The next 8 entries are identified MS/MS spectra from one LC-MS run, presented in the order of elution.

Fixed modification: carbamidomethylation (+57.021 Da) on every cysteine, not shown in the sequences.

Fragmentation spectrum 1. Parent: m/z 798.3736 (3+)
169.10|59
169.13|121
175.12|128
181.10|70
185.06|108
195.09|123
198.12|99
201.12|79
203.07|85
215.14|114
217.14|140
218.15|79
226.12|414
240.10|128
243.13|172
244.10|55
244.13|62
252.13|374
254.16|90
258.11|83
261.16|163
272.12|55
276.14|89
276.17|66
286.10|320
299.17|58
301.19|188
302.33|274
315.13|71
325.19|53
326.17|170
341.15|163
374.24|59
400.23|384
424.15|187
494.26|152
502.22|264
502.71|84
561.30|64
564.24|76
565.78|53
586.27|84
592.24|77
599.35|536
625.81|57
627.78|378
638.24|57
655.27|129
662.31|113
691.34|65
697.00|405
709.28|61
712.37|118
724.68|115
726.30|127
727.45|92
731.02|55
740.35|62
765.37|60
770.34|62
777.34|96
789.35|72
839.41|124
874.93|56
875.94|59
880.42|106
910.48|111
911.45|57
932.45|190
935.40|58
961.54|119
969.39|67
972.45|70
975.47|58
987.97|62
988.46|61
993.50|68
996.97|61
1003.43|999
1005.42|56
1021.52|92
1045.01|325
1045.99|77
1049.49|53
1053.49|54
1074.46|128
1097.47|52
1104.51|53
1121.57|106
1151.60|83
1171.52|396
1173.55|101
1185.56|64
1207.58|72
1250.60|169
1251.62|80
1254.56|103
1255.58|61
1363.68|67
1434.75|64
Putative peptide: DSTPQDANEAIECSFKPQINK isolated at M+1
Conf.: 98%
Identified fragments:
185.06,b(2)-H2O
203.07,b(2)
243.13,y(4)-NH3²⁺
244.13,y(2)-NH3
261.16,y(2)
286.10,b(3)-H2O
315.13,int(QDA)
341.15,int(PQD)
374.24,y(3)
561.30,y(9)²⁺
599.35,y(5)
625.81,y(10)²⁺
655.27,int(PQDANE)
697.00,y(18)³⁺
727.45,y(6)
839.41,y(14)²⁺
874.93,y(15)²⁺
932.45,y(16)²⁺
961.54,y(8)
987.97,y(17)-NH3²⁺
1045.01,y(18)²⁺
1121.57,y(9)
1250.60,y(10)
1363.68,y(11)
1434.75,y(12)

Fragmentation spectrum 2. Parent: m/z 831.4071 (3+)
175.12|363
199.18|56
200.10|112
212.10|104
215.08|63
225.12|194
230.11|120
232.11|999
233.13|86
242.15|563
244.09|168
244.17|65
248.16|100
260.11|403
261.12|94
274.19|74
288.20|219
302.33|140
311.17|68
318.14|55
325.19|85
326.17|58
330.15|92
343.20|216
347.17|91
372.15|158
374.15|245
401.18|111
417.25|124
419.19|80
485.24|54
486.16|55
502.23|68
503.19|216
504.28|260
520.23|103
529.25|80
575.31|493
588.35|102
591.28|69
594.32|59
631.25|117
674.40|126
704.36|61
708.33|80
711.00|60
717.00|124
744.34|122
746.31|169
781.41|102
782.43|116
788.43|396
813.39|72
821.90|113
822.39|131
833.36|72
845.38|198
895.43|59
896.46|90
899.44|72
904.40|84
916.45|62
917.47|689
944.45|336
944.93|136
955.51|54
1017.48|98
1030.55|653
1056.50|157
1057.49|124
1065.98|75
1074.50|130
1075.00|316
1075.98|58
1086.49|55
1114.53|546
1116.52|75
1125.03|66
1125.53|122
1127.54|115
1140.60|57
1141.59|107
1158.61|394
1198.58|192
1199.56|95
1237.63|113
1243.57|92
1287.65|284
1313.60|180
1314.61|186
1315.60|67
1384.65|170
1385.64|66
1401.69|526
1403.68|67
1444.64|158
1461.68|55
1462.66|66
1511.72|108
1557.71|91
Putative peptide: IQTPYGTTALMDAACNGHTNVVR isolated at M+2
Conf.: 99%
Identified fragments:
175.12,y(1)
225.12,b(2)-NH3
242.15,b(2)
274.19,y(2)
318.14,int(PYG)
325.19,b(3)-H2O
326.17,b(3)-NH3
343.20,b(3)
419.19,int(TPYG)
588.35,y(5)
591.28,y(11)-NH3²⁺
782.43,y(7)
896.46,y(8)
916.45,b(9)-NH3
944.45,y(18)²⁺
1056.50,y(9)
1065.98,y(20)-NH3²⁺
1074.50,y(20)²⁺
1075.00,y(20)²⁺ isotope
1116.52,y(21)-NH3²⁺
1125.03,y(21)²⁺
1125.53,y(21)²⁺ isotope
1127.54,y(10)
1198.58,y(11)
1313.60,y(12)
1314.61,y(12) isotope
1444.64,y(13)
1557.71,y(14)

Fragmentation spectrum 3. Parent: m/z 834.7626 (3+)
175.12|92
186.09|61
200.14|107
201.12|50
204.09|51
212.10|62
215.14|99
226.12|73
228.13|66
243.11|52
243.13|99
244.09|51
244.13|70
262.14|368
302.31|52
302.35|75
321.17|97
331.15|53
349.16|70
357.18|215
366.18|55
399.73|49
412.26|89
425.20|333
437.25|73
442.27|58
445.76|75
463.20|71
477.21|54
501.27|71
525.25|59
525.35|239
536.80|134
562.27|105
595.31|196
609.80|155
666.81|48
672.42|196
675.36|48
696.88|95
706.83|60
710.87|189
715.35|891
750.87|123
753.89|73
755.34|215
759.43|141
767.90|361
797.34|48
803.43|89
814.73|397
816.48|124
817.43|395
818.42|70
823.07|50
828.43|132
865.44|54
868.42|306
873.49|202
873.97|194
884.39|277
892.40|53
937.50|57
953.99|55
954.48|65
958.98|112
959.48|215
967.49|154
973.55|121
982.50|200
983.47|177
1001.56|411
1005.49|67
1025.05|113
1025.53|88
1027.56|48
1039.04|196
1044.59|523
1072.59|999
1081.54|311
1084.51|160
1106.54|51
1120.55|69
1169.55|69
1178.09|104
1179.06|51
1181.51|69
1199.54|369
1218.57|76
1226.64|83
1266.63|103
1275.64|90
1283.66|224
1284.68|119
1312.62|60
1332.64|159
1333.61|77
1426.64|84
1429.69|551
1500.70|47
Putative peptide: RVGVIFSGGQAPGGHNVLCGLYDK isolated at M+1
Conf.: 99%
Identified fragments:
186.09,int(GQ)
212.10,int(PGG)
226.12,int(APG)
243.11,int(GGQ)
244.13,y(2)-H2O
262.14,y(2)
331.15,int(LCG)
399.73,b(8)-H2O²⁺
412.26,b(4)
425.20,y(3)
437.25,b(9)²⁺
463.20,int(PGGHN)
501.27,b(10)²⁺
525.35,b(5)
536.80,b(11)²⁺
562.27,int(PGGHNV)
595.31,y(5)
609.80,y(10)²⁺
666.81,y(12)²⁺
672.42,b(6)
706.83,y(13)-NH3²⁺
710.87,b(15)²⁺
715.35,y(13)²⁺
750.87,y(14)²⁺
755.34,y(6)
767.90,b(16)²⁺
816.48,b(8)
817.43,b(17)²⁺
828.43,prec-H2O³⁺
868.42,y(7)
873.49,b(9)
873.97,b(18)²⁺
953.99,b(19)²⁺
967.49,y(8)
973.55,a(10)
982.50,b(20)²⁺
1001.56,b(10)
1039.04,b(21)²⁺
1044.59,a(11)
1072.59,b(11)
1081.54,y(9)
1120.55,b(22)²⁺
1178.09,b(23)²⁺
1218.57,y(10)
1226.64,b(13)
1332.64,y(12)
1429.69,y(13)

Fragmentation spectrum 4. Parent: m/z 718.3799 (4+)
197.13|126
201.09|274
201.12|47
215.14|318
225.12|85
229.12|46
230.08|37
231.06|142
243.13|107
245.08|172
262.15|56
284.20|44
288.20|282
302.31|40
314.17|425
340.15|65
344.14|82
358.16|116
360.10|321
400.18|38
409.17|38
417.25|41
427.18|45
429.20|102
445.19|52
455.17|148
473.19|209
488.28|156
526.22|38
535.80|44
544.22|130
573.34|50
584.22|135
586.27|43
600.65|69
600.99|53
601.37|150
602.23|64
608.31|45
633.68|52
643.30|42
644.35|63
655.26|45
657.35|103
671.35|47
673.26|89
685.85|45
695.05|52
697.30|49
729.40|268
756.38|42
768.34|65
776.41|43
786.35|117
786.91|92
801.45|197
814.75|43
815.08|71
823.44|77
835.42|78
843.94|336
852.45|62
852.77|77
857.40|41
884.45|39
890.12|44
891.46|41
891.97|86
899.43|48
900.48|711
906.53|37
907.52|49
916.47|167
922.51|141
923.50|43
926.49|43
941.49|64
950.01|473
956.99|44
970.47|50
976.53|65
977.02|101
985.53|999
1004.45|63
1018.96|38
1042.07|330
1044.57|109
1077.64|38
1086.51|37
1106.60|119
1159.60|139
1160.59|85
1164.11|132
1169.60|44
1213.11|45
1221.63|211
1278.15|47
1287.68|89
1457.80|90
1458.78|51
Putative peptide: IAELDDEIAVLNDGLKDKDAEIAELR isolated at M+2
Conf.: 99%
Identified fragments:
201.09,int(AE)
201.12,int(LD-CO)
215.14,int(EL-CO)
225.12,int(EL-H2O)
229.12,int(LD)
230.08,int(ND)
231.06,int(DD)
243.13,int(EL)
245.08,int(DE)
284.20,int(IAV)
288.20,y(2)
314.17,b(3)
340.15,int(ELD-H2O)
344.14,int(LDD)
358.16,int(ELD)
360.10,int(DDE)
400.18,int(LNDG)
417.25,y(3)
429.20,int(AELD)
473.19,int(ELDD)
488.28,y(4)
600.65,y(16)³⁺
601.37,y(5)
633.68,y(17)³⁺
644.35,y(11)²⁺
657.35,y(18)³⁺
695.05,y(19)³⁺
729.40,y(13)²⁺
768.34,b(7)-H2O
776.41,y(21)³⁺
786.35,b(7)
786.91,y(14)²⁺
801.45,y(7)
814.75,y(22)³⁺
815.08,y(22)³⁺ isotope
835.42,y(15)-NH3²⁺
843.94,y(15)²⁺
852.45,y(23)³⁺
891.97,y(16)-NH3²⁺
899.43,b(8)
900.48,y(16)²⁺
916.47,y(8)
941.49,y(17)-NH3²⁺
950.01,y(17)²⁺
970.47,b(9)
976.53,y(18)-H2O²⁺
977.02,b(18)²⁺
985.53,y(18)²⁺
1042.07,y(19)²⁺
1044.57,y(9)
1106.60,y(20)²⁺
1159.60,y(10)
1164.11,y(21)²⁺
1213.11,y(22)-NH3²⁺
1221.63,y(22)²⁺
1278.15,y(23)²⁺
1287.68,y(11)
1457.80,y(13)

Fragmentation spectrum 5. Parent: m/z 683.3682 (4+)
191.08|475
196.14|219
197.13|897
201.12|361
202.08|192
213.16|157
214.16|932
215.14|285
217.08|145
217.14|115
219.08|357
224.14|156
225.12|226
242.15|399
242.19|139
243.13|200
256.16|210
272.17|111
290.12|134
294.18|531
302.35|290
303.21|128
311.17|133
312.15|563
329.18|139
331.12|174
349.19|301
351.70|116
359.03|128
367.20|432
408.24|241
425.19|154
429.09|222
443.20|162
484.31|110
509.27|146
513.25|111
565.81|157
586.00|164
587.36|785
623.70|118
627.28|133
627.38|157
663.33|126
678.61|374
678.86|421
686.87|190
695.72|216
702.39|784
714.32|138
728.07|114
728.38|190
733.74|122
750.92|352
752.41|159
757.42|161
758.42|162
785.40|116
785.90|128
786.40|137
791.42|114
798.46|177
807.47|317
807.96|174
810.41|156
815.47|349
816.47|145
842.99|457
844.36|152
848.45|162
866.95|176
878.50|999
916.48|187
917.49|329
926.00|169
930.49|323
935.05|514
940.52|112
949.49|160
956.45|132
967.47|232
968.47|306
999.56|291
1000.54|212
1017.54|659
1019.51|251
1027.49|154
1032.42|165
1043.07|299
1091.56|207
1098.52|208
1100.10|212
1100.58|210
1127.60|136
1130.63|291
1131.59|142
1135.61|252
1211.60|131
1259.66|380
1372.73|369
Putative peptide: QLSMANSEIAALKLEISDLDGNLKR isolated at M+1
Conf.: 99%
Identified fragments:
191.08,int(SM-CO)
201.12,int(LS)
202.08,int(NS)
214.16,a(2)
215.14,int(EI-CO)
217.08,int(SE)
219.08,int(SM)
224.14,b(2)-H2O
225.12,b(2)-NH3
242.15,b(2)
242.19,int(LK)
243.13,int(EI)
256.16,int(IAA)
290.12,int(SMA)
294.18,y(5)²⁺
303.21,y(2)
311.17,b(3)-H2O
312.15,b(3)-NH3
329.18,b(3)
331.12,int(NSE)
351.70,y(6)²⁺
408.24,y(7)²⁺
443.20,b(4)-NH3
484.31,int(LKLE)
509.27,y(9)²⁺
513.25,b(5)-H2O
565.81,y(10)²⁺
586.00,y(16)³⁺
587.36,y(5)
623.70,y(17)³⁺
627.28,b(6)-H2O
678.61,prec-H2O⁴⁺
678.86,prec-NH3⁴⁺
686.87,y(12)²⁺
695.72,y(19)³⁺
702.39,y(6)
714.32,b(7)-H2O
733.74,y(20)³⁺
750.92,y(13)²⁺
757.42,y(21)³⁺
791.42,b(15)-H2O²⁺
807.47,y(14)²⁺
815.47,y(7)
842.99,y(15)²⁺
844.36,b(8)-NH3
848.45,b(16)-NH3²⁺
878.50,y(16)²⁺
930.49,y(8)
935.05,y(17)²⁺
949.49,b(18)-NH3²⁺
956.45,b(9)-H2O
999.56,y(18)²⁺
1017.54,y(9)
1027.49,b(10)-H2O
1043.07,y(19)²⁺
1091.56,b(21)-H2O²⁺
1098.52,b(11)-H2O
1100.10,y(20)²⁺
1130.63,y(10)
1135.61,y(21)²⁺
1211.60,b(12)-H2O
1259.66,y(11)
1372.73,y(12)

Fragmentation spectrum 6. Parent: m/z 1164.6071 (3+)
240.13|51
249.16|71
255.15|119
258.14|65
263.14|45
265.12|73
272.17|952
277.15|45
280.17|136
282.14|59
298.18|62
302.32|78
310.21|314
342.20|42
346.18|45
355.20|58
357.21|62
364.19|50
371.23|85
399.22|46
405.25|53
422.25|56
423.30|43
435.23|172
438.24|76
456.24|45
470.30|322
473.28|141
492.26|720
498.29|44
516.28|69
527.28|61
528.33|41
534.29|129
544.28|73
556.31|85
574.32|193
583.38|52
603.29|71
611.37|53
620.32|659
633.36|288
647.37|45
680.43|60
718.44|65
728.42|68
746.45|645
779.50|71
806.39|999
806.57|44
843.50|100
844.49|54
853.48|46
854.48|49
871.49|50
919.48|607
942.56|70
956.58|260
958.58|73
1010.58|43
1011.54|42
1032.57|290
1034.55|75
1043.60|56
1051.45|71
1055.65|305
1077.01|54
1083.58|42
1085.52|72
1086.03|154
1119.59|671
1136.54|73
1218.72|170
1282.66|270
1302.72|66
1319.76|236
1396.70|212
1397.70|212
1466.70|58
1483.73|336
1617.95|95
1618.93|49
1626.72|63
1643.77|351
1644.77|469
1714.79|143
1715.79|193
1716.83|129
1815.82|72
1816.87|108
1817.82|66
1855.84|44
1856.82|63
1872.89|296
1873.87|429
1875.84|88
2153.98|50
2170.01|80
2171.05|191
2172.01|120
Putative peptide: YLKEVLPIVYTPTVGTACSNYSLLWQGYPR isolated at M+3
Conf.: 99%
Identified fragments:
240.13,int(KE-H2O)
249.16,a(2)
255.15,y(2)-NH3
258.14,int(KE)
263.14,int(VY)
265.12,int(YT)
272.17,y(2)
277.15,b(2)
280.17,int(PTV-H2O)
298.18,int(PTV)
310.21,int(VLP)
342.20,int(EVL)
346.18,int(VYT-H2O)
355.20,int(PTVG)
357.21,int(KEV)
364.19,int(VYT)
371.23,int(LKE)
399.22,int(TPTV)
405.25,b(3)
422.25,b(7)²⁺
423.30,int(VLPI)
435.23,y(3)
456.24,int(PTVGT)
470.30,int(LKEV)
473.28,int(PIVY)
492.26,y(4)
516.28,b(4)-H2O
527.28,int(PTVGTA)
528.33,b(9)²⁺
534.29,b(4)
574.32,int(PIVYT)
603.29,y(5)-NH3
620.32,y(5)
633.36,b(5)
718.44,a(6)
746.45,b(6)
806.39,y(6)
843.50,b(7)
919.48,y(7)
956.58,b(8)
1032.57,y(8)
1055.65,b(9)
1077.01,y(19)-NH3²⁺
1085.52,y(19)²⁺
1086.03,y(19)²⁺ isotope
1119.59,y(9)
1218.72,b(10)
1282.66,y(10)
1302.72,b(11)-NH3
1319.76,b(11)
1396.70,y(11)
1397.70,y(11) isotope
1466.70,y(12)-NH3
1483.73,y(12)
1626.72,y(13)-NH3
1643.77,y(13)
1644.77,y(13) isotope
1714.79,y(14)
1715.79,y(14) isotope
1855.84,y(16)-NH3
1856.82,y(16)-NH3 isotope
1872.89,y(16)
1873.87,y(16) isotope

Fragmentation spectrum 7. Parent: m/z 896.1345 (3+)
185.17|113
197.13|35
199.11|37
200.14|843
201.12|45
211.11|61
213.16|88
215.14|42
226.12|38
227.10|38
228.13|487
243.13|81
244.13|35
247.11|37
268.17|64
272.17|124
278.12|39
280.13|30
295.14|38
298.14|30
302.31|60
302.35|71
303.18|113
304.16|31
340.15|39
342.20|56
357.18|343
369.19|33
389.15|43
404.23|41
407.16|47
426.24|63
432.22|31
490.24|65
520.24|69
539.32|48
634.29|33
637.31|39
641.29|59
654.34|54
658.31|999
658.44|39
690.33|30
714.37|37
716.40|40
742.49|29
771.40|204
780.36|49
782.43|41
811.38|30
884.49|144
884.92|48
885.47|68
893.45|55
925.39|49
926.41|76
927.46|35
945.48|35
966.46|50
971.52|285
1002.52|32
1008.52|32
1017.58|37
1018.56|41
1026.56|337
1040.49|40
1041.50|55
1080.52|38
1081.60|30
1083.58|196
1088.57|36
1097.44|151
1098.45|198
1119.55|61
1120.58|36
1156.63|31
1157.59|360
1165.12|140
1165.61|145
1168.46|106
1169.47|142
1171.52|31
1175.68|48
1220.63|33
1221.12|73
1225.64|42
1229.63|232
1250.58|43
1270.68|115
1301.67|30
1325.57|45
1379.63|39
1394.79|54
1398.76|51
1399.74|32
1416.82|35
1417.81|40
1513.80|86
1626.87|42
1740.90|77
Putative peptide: NIEYNPTINIDKIWSLIPEEQR isolated at M+1
Conf.: 99%
Identified fragments:
197.13,int(TI-H2O)
199.11,int(PT)
200.14,a(2)
201.12,int(SL)
211.11,b(2)-NH3
215.14,int(TI)
227.10,int(PE)
228.13,b(2)
243.13,int(IE)
244.13,int(DK)
278.12,int(YN)
303.18,y(2)
340.15,b(3)-NH3
357.18,b(3)
389.15,int(EYN-H2O)
407.16,int(EYN)
426.24,int(NPTI)
432.22,y(3)
520.24,b(4)
539.32,int(PTINI)
634.29,b(5)
641.29,y(5)-NH3
654.34,int(PTINID)
658.31,y(5)
771.40,y(6)
884.49,y(7)
927.46,b(8)-H2O
945.48,b(8)
971.52,y(8)
1026.56,y(17)²⁺
1041.50,b(9)-H2O
1083.58,y(18)²⁺
1157.59,y(9)
1165.12,y(19)²⁺
1220.63,y(20)-H2O²⁺
1221.12,y(20)-NH3²⁺
1229.63,y(20)²⁺
1270.68,y(10)
1398.76,y(11)
1513.80,y(12)
1626.87,y(13)
1740.90,y(14)

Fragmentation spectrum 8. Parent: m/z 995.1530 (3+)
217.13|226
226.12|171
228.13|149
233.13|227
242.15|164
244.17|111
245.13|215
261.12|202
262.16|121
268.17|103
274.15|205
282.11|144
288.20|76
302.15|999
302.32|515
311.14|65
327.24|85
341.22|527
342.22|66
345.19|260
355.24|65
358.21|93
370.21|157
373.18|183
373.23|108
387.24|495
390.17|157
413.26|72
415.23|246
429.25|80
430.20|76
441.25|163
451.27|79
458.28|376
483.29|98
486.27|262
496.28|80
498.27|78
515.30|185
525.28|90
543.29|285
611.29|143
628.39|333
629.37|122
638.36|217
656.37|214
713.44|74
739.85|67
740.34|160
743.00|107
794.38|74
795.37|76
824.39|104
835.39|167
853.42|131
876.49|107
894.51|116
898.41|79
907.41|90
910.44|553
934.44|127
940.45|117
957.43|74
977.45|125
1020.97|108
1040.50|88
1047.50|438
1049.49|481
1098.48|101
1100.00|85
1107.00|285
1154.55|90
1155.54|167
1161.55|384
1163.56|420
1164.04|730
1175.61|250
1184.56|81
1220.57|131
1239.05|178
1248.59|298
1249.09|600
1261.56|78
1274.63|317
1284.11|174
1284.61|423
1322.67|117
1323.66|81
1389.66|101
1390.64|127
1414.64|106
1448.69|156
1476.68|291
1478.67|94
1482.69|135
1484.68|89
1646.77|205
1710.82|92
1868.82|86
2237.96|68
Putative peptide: GPFLAGILDGSSGYGLSDINHGLECYIR isolated at M+2
Conf.: 99%
Identified fragments:
242.15,int(LAG)
274.15,a(3)
288.20,y(2)
302.15,b(3)
355.24,int(LAGI)
358.21,int(PFL)
387.24,a(4)
415.23,b(4)
429.25,int(PFLA)
451.27,y(3)
458.28,a(5)
486.27,b(5)
515.30,a(6)
525.28,b(6)-H2O
543.29,b(6)
638.36,b(7)-H2O
656.37,b(7)
740.34,y(5)
853.42,y(6)
910.44,y(7)
1020.97,y(18)²⁺
1047.50,y(8)
1049.49,y(19)²⁺
1098.48,y(20)-NH3²⁺
1107.00,y(20)²⁺
1161.55,y(9)
1248.59,y(23)²⁺
1249.09,y(23)²⁺ isotope
1274.63,y(10)
1284.11,y(24)²⁺
1284.61,y(24)²⁺ isotope
1389.66,y(11)
1476.68,y(12)

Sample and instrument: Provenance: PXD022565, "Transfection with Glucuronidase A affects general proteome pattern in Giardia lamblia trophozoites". The sample under study is from Giardia duodenalis assemblage B. Digestion: trypsin. Mass spectrometer: Q Exactive HF. Fragmentation method: HCD.